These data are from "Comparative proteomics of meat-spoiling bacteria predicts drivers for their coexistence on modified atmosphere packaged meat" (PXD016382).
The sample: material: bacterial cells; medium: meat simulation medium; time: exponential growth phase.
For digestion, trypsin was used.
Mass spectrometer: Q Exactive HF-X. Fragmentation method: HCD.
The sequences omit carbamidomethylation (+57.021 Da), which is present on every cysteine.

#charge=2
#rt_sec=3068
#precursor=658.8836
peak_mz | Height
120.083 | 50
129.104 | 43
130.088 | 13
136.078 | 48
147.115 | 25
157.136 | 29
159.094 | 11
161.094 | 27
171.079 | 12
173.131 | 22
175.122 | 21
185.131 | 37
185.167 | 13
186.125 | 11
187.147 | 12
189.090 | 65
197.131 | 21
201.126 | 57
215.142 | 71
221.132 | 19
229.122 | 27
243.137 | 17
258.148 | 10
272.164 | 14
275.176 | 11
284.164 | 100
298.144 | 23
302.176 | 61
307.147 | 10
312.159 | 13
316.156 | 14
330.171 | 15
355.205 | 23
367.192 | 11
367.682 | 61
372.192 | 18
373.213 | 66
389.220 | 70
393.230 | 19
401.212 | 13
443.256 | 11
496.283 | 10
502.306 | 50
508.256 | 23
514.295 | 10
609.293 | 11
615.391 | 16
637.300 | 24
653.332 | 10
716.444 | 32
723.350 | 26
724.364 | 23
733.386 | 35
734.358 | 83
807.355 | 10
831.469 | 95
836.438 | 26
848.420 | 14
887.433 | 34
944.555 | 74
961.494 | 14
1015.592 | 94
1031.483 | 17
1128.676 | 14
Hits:
  TSIAIDTIINQK: 0.85
  TSLAIDTILNQK: 0.15
The I/L forms fit the peaks equally well.
Intensity explained: 64%
Measured neutral mass: 1315.753 Da
Residues whose order the peaks leave open: T1-S2
Annotation, assuming the first: 284.164 is b3-H2O | 831.469 is y7 | 1015.592 is y9 | 944.555 is y8 | 215.142 is int TI | 389.220 is y3 | 373.213 is b4 | 189.090 is b2 | 302.176 is b3 | 201.126 is int SI | 502.306 is y4 | 129.104 is y1-H2O | 185.131 is int IA | 716.444 is y6 | 157.136 is int IA-CO | 229.122 is int ID | 161.094 is a2 | 147.115 is y1 | 355.205 is b4-H2O | 173.131 is int SI-CO | 197.131 is int TI-H2O | 372.192 is y3-NH3 | 615.391 is y5 | 330.171 is int IDT | 272.164 is int SIA | 1128.676 is y10 | 401.212 is int AIDT | 312.159 is int IDT-H2O | 130.088 is y1-NH3 | 187.147 is int TI-CO | 171.079 is b2-H2O | 443.256 is int IDTI | 275.176 is y2 | 258.148 is y2-NH3